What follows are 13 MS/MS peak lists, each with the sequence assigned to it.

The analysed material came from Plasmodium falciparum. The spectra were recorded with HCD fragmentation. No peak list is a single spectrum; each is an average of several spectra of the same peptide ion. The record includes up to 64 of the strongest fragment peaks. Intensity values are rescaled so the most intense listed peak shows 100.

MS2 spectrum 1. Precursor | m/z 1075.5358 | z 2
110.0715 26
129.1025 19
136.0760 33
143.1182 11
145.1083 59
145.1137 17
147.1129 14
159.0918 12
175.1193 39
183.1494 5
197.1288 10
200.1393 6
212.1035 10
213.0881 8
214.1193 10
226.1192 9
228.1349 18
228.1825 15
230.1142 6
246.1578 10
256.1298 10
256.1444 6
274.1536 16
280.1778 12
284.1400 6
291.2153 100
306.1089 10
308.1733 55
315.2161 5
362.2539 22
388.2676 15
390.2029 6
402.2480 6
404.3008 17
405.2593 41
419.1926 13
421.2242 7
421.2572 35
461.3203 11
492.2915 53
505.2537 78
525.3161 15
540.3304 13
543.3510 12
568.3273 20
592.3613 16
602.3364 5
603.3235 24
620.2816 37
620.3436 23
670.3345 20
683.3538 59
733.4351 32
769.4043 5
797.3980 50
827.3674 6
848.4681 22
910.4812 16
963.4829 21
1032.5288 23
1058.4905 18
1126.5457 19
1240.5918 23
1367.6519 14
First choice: [+144.1021]-YLFDNINYDDIQSNK[+144.1021]
Estimated confidence: 99%
Modifications: an iTRAQ 4-plex tag on the N-terminus and an iTRAQ 4-plex tag on K15
Theoretical neutral mass: 2149.0571 Da
Bond coverage: 14 of 14
Fragment assignments:
  291.2153 y1 +K[+144.1021]
  405.2593 y2 +N
  492.2915 y3 +S
  620.3436 y4 +Q
  733.4351 y5 +I
  848.4681 y6 +D
  963.4829 y7 +D
  1126.5457 y8 +Y
  1240.5918 y9 +N
  308.1733 b1 +[+144.1021]-Y
  421.2572 b2 +L
  568.3273 b3 +F
  683.3538 b4 +D
  797.3980 b5 +N
  910.4812 b6 +I
  602.3364 y4-H2O
  603.3235 y4-NH3
  280.1778 a1
  540.3304 a3
  769.4043 a5
  200.1393 internal NI-CO
  228.1349 internal NI
  136.0760 immonium Y
  145.1083 tag ion

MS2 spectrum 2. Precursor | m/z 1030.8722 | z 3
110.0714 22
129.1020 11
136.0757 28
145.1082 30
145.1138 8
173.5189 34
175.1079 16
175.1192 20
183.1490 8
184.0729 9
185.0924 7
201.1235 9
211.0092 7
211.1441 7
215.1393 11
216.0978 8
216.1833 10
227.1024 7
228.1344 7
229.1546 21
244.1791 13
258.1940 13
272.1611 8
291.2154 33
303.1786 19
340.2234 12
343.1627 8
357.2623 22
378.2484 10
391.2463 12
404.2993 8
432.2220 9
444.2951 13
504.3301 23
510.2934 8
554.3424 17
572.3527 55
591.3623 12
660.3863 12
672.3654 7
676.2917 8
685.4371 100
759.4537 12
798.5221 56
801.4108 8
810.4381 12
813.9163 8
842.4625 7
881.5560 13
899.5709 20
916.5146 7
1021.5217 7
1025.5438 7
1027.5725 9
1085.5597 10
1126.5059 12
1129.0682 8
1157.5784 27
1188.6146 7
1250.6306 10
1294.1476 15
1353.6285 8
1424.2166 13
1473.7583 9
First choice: [+144.1021]-VFLSSVGSQMTAIK[+144.1021]NLYSTVEDEQR
Estimated confidence: 99%
Modifications: an iTRAQ 4-plex tag on the N-terminus and an iTRAQ 4-plex tag on K14
Theoretical neutral mass: 3089.5947 Da
Bond coverage: 14 of 24
Protein: High molecular weight rhoptry protein 3 (RhopH3, Q8I395)
Protein's organism: Plasmodium falciparum
Fragment assignments:
  175.1192 y1 +R
  303.1786 y2 +Q
  432.2220 y3 +E
  676.2917 y5 +ED
  1126.5059 y9
  1353.6285 y11 +NL
  1021.5217 y16^2
  1085.5597 y17^2 +Q
  1129.0682 y18^2 +S
  1157.5784 y19^2 +G
  1250.6306 y21^2 +SV
  1294.1476 y22^2 +S
  1424.2166 y24^2 +FL
  244.1791 b1 +[+144.1021]-V
  391.2463 b2 +F
  504.3301 b3 +L
  591.3623 b4 +S
  660.3863 b5-H2O
  759.4537 b6-H2O
  216.1833 a1
  136.0757 immonium Y
  145.1082 tag ion

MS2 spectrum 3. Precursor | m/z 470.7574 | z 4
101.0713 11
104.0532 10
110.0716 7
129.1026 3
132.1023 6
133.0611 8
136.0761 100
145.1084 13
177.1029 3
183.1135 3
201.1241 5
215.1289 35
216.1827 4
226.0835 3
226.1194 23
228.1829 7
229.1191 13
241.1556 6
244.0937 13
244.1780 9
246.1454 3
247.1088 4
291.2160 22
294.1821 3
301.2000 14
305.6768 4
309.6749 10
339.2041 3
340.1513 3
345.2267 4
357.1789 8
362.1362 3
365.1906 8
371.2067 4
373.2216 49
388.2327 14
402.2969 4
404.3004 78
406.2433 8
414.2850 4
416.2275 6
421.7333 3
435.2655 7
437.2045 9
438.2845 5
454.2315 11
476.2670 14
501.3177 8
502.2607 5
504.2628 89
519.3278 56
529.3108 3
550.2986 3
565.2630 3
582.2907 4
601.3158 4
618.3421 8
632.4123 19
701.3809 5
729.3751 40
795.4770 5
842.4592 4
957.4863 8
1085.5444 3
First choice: [+144.1021]-VEMPQLDQYLDK[+144.1021]L
Estimated confidence: 99%
Modifications: an iTRAQ 4-plex tag on the N-terminus and an iTRAQ 4-plex tag on K12
Theoretical neutral mass: 1879.0005 Da
Bond coverage: 12 of 12
Fragment assignments:
  132.1023 y1 +L
  404.3004 y2 +K[+144.1021]
  519.3278 y3 +D
  632.4123 y4 +L
  795.4770 y5 +Y
  244.1780 b1 +[+144.1021]-V
  373.2216 b2 +E
  504.2628 b3 +M
  601.3158 b4 +P
  729.3751 b5 +Q
  842.4592 b6 +L
  957.4863 b7 +D
  1085.5444 b8 +Q
  501.3177 y3-H2O
  216.1827 a1
  345.2267 a2
  476.2670 a3
  701.3809 a5
  201.1241 internal LD-CO
  226.1194 internal PQ
  229.1191 internal LD
  244.0937 internal DQ
  339.2041 internal PQL
  357.1789 internal QLD
  388.2327 internal DK[+144.1021]
  454.2315 internal PQLD
  582.2907 internal PQLDQ
  101.0713 immonium Q
  104.0532 immonium M
  136.0761 immonium Y
  145.1084 tag ion

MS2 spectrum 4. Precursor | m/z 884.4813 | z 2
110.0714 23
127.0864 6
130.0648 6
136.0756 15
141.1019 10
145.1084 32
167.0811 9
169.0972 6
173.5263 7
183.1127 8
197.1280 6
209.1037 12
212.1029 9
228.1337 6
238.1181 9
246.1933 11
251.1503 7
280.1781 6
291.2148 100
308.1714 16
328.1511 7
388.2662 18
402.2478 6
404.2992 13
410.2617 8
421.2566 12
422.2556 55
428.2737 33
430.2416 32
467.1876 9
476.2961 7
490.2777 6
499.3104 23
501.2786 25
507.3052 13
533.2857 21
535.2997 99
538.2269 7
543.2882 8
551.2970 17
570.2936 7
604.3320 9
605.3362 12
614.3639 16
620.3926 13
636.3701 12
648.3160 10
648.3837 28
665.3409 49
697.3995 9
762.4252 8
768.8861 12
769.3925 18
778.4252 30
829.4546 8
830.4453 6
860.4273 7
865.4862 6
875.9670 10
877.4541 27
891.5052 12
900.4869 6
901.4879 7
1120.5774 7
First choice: [+144.1021]-YININDIINEMK[+144.1021]
Estimated confidence: 99%
Modifications: an iTRAQ 4-plex tag on the N-terminus and an iTRAQ 4-plex tag on K12
Theoretical neutral mass: 1766.9480 Da
Bond coverage: 11 of 11
Fragment assignments:
  291.2148 y1 +K[+144.1021]
  422.2556 y2 +M
  551.2970 y3 +E
  665.3409 y4 +N
  778.4252 y5 +I
  891.5052 y6 +I
  1120.5774 y8 +ND
  308.1714 b1 +[+144.1021]-Y
  421.2566 b2 +I
  535.2997 b3 +N
  648.3837 b4 +I
  762.4252 b5 +N
  877.4541 b6 +D
  533.2857 y3-H2O
  648.3160 y4-NH3
  860.4273 b6-NH3
  280.1781 a1
  507.3052 a3
  620.3926 a4
  875.9670 prec-NH3^2
  228.1337 internal IN
  136.0756 immonium Y
  145.1084 tag ion

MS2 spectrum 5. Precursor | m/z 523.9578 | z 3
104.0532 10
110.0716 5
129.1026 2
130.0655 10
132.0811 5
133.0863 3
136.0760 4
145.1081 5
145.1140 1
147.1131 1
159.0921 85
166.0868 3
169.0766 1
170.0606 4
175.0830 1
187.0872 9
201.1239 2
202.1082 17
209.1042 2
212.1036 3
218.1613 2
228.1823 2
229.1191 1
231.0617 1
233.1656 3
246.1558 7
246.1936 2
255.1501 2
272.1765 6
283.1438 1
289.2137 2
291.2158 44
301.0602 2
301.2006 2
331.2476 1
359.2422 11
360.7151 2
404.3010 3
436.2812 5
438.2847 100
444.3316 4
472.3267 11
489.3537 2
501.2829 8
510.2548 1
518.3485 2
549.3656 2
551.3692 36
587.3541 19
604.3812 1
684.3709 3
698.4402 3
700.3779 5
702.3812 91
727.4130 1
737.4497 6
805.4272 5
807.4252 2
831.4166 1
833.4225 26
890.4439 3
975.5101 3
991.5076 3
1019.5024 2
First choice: [+144.1021]-TLLDDMWIFK[+144.1021]
Estimated confidence: 99%
Modifications: an iTRAQ 4-plex tag on the N-terminus and an iTRAQ 4-plex tag on K10
Theoretical neutral mass: 1568.8516 Da
Bond coverage: 9 of 9
Fragment assignments:
  291.2158 y1 +K[+144.1021]
  438.2847 y2 +F
  551.3692 y3 +I
  737.4497 y4 +W
  246.1558 b1 +[+144.1021]-T
  359.2422 b2 +L
  472.3267 b3 +L
  587.3541 b4 +D
  702.3812 b5 +D
  833.4225 b6 +M
  1019.5024 b7 +W
  360.7151 y4-NH3^2
  684.3709 b5-H2O
  218.1613 a1
  331.2476 a2
  444.3316 a3
  805.4272 a6
  991.5076 a7
  201.1239 internal LD-CO
  229.1191 internal LD
  231.0617 internal DD
  104.0532 immonium M
  159.0921 immonium W
  145.1081 tag ion

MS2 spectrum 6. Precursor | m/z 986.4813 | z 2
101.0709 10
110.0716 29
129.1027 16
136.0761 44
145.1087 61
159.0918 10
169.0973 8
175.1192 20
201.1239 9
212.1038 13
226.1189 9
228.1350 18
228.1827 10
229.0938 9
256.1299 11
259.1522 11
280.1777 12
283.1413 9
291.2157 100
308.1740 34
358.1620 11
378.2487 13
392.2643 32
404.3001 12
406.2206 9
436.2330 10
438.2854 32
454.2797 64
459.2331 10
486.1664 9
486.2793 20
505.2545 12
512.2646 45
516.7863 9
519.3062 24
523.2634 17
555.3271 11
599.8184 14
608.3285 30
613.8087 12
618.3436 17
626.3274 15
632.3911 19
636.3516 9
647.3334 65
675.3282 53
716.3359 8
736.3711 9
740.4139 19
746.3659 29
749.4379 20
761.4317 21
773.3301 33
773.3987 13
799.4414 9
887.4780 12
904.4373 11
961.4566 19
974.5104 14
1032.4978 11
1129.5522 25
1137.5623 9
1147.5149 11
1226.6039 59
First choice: [+144.1021]-YFGYAPPAGMFGDYK[+144.1021]
Estimated confidence: 99%
Modifications: an iTRAQ 4-plex tag on the N-terminus and an iTRAQ 4-plex tag on K15
Theoretical neutral mass: 1970.9480 Da
Bond coverage: 12 of 14
Fragment assignments:
  291.2157 y1 +K[+144.1021]
  454.2797 y2 +Y
  626.3274 y4 +GD
  773.3987 y5 +F
  904.4373 y6 +M
  961.4566 y7 +G
  1032.4978 y8 +A
  1129.5522 y9 +P
  1226.6039 y10 +P
  613.8087 y10^2
  308.1740 b1 +[+144.1021]-Y
  512.2646 b3 +FG
  675.3282 b4 +Y
  746.3659 b5 +A
  280.1777 a1
  647.3334 a4
  169.0973 internal AP
  226.1189 internal PAG
  136.0761 immonium Y
  145.1087 tag ion

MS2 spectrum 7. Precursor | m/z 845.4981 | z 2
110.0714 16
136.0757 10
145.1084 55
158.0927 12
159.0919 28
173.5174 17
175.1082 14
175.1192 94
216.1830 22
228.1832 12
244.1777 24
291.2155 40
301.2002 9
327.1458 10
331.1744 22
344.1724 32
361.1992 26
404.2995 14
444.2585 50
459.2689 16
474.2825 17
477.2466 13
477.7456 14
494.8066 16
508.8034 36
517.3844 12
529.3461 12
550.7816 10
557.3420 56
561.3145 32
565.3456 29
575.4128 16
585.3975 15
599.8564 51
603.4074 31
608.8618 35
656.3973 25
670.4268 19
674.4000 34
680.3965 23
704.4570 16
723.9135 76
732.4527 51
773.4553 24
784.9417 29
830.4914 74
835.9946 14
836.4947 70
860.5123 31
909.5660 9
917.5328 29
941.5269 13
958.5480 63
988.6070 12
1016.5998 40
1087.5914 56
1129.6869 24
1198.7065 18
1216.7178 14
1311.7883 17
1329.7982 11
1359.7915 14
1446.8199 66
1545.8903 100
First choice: [+144.1021]-VSK[+144.1021]EQGVLSLWR
Estimated confidence: 99%
Modifications: an iTRAQ 4-plex tag on the N-terminus and an iTRAQ 4-plex tag on K3
Theoretical neutral mass: 1688.9817 Da
Bond coverage: 11 of 11
Fragment assignments:
  175.1192 y1 +R
  361.1992 y2 +W
  474.2825 y3 +L
  561.3145 y4 +S
  674.4000 y5 +L
  830.4914 y7 +GV
  958.5480 y8 +Q
  1087.5914 y9 +E
  1359.7915 y10 +K[+144.1021]
  680.3965 y10^2
  1446.8199 y11 +S
  723.9135 y11^2
  244.1777 b1 +[+144.1021]-V
  603.4074 b3 +SK[+144.1021]
  732.4527 b4 +E
  860.5123 b5 +Q
  917.5328 b6 +G
  459.2689 b6^2
  1016.5998 b7 +V
  508.8034 b7^2
  1129.6869 b8 +L
  565.3456 b8^2
  1216.7178 b9 +S
  608.8618 b9^2
  1329.7982 b10 +L
  158.0927 y1-NH3
  344.1724 y2-NH3
  941.5269 y8-NH3
  585.3975 b3-H2O
  1198.7065 b9-H2O
  599.8564 b9-H2O^2
  1311.7883 b10-H2O
  216.1830 a1
  575.4128 a3
  704.4570 a4
  988.6070 a7
  836.4947 prec-H2O^2
  159.0919 immonium W
  145.1084 tag ion

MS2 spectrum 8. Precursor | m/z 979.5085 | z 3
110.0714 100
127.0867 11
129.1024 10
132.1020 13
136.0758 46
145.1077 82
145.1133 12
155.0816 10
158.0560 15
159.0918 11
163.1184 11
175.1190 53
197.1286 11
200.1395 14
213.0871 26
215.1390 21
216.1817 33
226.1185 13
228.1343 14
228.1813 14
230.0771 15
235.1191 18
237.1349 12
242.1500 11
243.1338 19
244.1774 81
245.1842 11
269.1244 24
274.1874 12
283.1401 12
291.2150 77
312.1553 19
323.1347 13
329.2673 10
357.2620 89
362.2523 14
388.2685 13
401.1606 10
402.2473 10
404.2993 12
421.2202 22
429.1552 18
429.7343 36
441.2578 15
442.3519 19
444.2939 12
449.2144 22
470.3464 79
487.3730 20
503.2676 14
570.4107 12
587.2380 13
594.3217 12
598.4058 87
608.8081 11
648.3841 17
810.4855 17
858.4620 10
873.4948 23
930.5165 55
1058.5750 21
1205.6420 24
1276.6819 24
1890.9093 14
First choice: [+144.1021]-VILQPDVHPGNC[+57.0215]WAFQGPQGFAVVR
Estimated confidence: 99%
Modifications: an iTRAQ 4-plex tag on the N-terminus and carbamidomethylation on C12
Theoretical neutral mass: 2935.5037 Da
Bond coverage: 15 of 24
Fragment assignments:
  175.1190 y1 +R
  274.1874 y2 +V
  444.2939 y4 +AV
  648.3841 y6 +GF
  873.4948 y8 +PQ
  930.5165 y9 +G
  1058.5750 y10 +Q
  1205.6420 y11 +F
  1276.6819 y12 +A
  1890.9093 y17
  244.1774 b1 +[+144.1021]-V
  357.2620 b2 +I
  470.3464 b3 +L
  598.4058 b4 +Q
  810.4855 b6 +PD
  216.1817 a1
  329.2673 a2
  442.3519 a3
  570.4107 a4
  127.0867 internal PG-CO
  155.0816 internal PG
  213.0871 internal PD
  226.1185 internal QP
  235.1191 internal HP
  237.1349 internal VH
  242.1500 internal LQ
  269.1244 internal PGN
  283.1401 internal QGP
  312.1553 internal PDV
  429.1552 internal PGNC[+57.0215]
  449.2144 internal PDVH
  110.0714 immonium H
  159.0918 immonium W
  145.1077 tag ion
  245.1842 b1+i

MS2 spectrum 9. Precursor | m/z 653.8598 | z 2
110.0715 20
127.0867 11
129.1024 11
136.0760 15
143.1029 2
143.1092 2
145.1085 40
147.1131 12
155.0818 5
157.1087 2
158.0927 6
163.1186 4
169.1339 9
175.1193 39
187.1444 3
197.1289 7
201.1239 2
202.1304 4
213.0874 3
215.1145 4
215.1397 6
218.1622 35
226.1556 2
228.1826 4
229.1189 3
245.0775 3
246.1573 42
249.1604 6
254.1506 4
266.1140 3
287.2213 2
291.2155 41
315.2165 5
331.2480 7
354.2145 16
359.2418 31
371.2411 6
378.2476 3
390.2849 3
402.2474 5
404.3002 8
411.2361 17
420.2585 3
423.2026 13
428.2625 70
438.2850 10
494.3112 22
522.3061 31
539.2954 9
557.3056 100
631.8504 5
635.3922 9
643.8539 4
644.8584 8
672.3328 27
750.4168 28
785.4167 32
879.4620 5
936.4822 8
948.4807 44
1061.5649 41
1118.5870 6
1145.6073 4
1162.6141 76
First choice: [+144.1021]-TLYLDEGPVR
Estimated confidence: 99%
Modifications: an iTRAQ 4-plex tag on the N-terminus
Theoretical neutral mass: 1305.7051 Da
Bond coverage: 8 of 9
Fragment assignments:
  175.1193 y1 +R
  371.2411 y3 +PV
  428.2625 y4 +G
  557.3056 y5 +E
  672.3328 y6 +D
  785.4167 y7 +L
  948.4807 y8 +Y
  1061.5649 y9 +L
  246.1573 b1 +[+144.1021]-T
  359.2418 b2 +L
  522.3061 b3 +Y
  635.3922 b4 +L
  750.4168 b5 +D
  879.4620 b6 +E
  936.4822 b7 +G
  157.1087 y1-H2O
  158.0927 y1-NH3
  354.2145 y3-NH3
  411.2361 y4-NH3
  539.2954 y5-H2O
  218.1622 a1
  331.2480 a2
  494.3112 a3
  644.8584 prec-H2O^2
  127.0867 internal GP-CO
  155.0818 internal GP
  169.1339 internal PV-CO
  197.1289 internal PV
  201.1239 internal LD-CO
  229.1189 internal LD
  245.0775 internal DE
  254.1506 internal GPV
  136.0760 immonium Y
  145.1085 tag ion

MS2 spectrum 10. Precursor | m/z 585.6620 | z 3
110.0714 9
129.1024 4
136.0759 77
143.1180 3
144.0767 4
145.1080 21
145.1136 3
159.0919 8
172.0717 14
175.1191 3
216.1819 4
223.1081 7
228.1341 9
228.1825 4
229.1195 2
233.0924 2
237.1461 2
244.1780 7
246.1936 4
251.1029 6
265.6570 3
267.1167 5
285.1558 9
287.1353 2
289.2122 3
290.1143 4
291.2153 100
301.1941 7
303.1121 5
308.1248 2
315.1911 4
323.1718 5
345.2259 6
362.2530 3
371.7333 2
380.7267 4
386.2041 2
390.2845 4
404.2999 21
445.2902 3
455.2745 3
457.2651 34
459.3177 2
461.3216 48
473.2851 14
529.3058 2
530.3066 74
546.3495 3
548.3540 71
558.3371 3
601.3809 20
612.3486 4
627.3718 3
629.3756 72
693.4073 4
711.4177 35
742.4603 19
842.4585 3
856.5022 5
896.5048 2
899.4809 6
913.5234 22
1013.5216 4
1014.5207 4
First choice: [+144.1021]-VTQGVINGMYSGIK[+144.1021]
Estimated confidence: 99%
Modifications: an iTRAQ 4-plex tag on the N-terminus and an iTRAQ 4-plex tag on K14
Theoretical neutral mass: 1753.9640 Da
Bond coverage: 13 of 13
Fragment assignments:
  291.2153 y1 +K[+144.1021]
  404.2999 y2 +I
  461.3216 y3 +G
  548.3540 y4 +S
  711.4177 y5 +Y
  842.4585 y6 +M
  899.4809 y7 +G
  1013.5216 y8 +N
  244.1780 b1 +[+144.1021]-V
  345.2259 b2 +T
  473.2851 b3 +Q
  530.3066 b4 +G
  629.3756 b5 +V
  742.4603 b6 +I
  856.5022 b7 +N
  913.5234 b8 +G
  693.4073 y5-H2O
  455.2745 b3-H2O
  612.3486 b5-NH3
  896.5048 b8-NH3
  216.1819 a1
  445.2902 a3
  601.3809 a5
  144.0767 internal NG-CO
  172.0717 internal NG
  223.1081 internal YS-CO
  228.1341 internal IN
  233.0924 internal YS-H2O
  251.1029 internal YS
  285.1558 internal QGV
  287.1353 internal TQG
  290.1143 internal YSG-H2O
  303.1121 internal NGM
  308.1248 internal YSG
  386.2041 internal TQGV
  136.0759 immonium Y
  145.1080 tag ion
  1014.5207 y8+i

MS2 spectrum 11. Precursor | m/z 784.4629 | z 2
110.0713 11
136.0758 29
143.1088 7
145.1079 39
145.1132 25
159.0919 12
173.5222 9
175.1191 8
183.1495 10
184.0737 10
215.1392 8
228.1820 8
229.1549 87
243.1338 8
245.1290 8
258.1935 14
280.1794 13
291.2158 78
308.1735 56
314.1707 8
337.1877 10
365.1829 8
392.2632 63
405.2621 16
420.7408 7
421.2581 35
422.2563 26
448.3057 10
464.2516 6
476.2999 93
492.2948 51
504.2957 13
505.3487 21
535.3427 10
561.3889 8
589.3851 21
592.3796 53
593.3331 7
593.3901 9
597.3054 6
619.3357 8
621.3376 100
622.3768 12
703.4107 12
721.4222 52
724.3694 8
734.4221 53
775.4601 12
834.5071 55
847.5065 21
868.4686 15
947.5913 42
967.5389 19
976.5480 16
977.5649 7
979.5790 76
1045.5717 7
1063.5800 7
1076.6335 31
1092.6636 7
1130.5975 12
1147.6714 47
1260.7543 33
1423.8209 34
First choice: [+144.1021]-YLAELLESLTK[+144.1021]
Estimated confidence: 99%
Modifications: an iTRAQ 4-plex tag on the N-terminus and an iTRAQ 4-plex tag on K11
Theoretical neutral mass: 1566.9112 Da
Bond coverage: 10 of 10
Fragment assignments:
  291.2158 y1 +K[+144.1021]
  392.2632 y2 +T
  505.3487 y3 +L
  592.3796 y4 +S
  721.4222 y5 +E
  834.5071 y6 +L
  947.5913 y7 +L
  1076.6335 y8 +E
  1147.6714 y9 +A
  1260.7543 y10 +L
  308.1735 b1 +[+144.1021]-Y
  421.2581 b2 +L
  492.2948 b3 +A
  621.3376 b4 +E
  734.4221 b5 +L
  847.5065 b6 +L
  976.5480 b7 +E
  1063.5800 b8 +S
  703.4107 y5-H2O
  1045.5717 b8-H2O
  280.1794 a1
  775.4601 prec-H2O^2
  215.1392 internal LT
  243.1338 internal EL
  314.1707 internal LAE
  136.0758 immonium Y
  145.1079 tag ion
  593.3901 y4+i
  977.5649 b7+i

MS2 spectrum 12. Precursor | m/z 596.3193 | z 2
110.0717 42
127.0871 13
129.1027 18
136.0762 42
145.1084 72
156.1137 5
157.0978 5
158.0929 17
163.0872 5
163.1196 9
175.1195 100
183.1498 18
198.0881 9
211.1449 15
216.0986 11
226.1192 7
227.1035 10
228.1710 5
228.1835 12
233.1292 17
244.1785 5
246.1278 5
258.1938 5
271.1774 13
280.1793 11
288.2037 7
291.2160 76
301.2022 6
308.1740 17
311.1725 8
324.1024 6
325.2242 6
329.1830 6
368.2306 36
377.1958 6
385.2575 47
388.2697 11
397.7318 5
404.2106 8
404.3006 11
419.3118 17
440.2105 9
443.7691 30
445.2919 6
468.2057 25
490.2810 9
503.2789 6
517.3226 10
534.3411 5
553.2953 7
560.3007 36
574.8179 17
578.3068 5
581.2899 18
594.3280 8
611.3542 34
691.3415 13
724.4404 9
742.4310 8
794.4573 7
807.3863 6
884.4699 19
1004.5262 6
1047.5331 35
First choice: [+144.1021]-YC[+57.0215]LPEPLR
Estimated confidence: 99%
Modifications: an iTRAQ 4-plex tag on the N-terminus and carbamidomethylation on C2
Theoretical neutral mass: 1190.6240 Da
Bond coverage: 6 of 7
Fragment assignments:
  175.1195 y1 +R
  288.2037 y2 +L
  385.2575 y3 +P
  611.3542 y5 +PE
  724.4404 y6 +L
  884.4699 y7 +C[+57.0215]
  308.1740 b1 +[+144.1021]-Y
  468.2057 b2 +C[+57.0215]
  581.2899 b3 +L
  807.3863 b5 +PE
  158.0929 y1-NH3
  271.1774 y2-NH3
  368.2306 y3-NH3
  594.3280 y5-NH3
  280.1793 a1
  440.2105 a2
  553.2953 a3
  136.0762 immonium Y
  145.1084 tag ion

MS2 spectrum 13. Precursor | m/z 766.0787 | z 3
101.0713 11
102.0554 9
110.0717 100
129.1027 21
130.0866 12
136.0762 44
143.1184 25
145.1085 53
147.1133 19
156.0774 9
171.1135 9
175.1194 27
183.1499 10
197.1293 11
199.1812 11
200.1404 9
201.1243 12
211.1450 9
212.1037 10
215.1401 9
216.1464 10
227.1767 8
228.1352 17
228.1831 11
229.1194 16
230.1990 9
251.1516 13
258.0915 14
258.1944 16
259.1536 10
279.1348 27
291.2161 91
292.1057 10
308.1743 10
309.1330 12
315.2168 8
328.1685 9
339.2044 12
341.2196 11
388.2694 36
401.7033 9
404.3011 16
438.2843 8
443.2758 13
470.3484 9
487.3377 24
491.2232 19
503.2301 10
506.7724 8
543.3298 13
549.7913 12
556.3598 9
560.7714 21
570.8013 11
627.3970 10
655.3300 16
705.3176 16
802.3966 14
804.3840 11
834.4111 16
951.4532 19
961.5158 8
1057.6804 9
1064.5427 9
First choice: [+144.1021]-YPDINTIHIYYNASPVK[+144.1021]
Estimated confidence: 90%
Modifications: an iTRAQ 4-plex tag on the N-terminus and an iTRAQ 4-plex tag on K17
Theoretical neutral mass: 2295.2143 Da
Bond coverage: 5 of 16
Fragment assignments:
  291.2161 y1 +K[+144.1021]
  487.3377 y3 +PV
  308.1743 b1 +[+144.1021]-Y
  961.5158 b7
  549.7913 b8^2 +H
  556.3598 y4-H2O
  627.3970 y5-H2O
  110.0717 immonium H
  136.0762 immonium Y
  145.1085 tag ion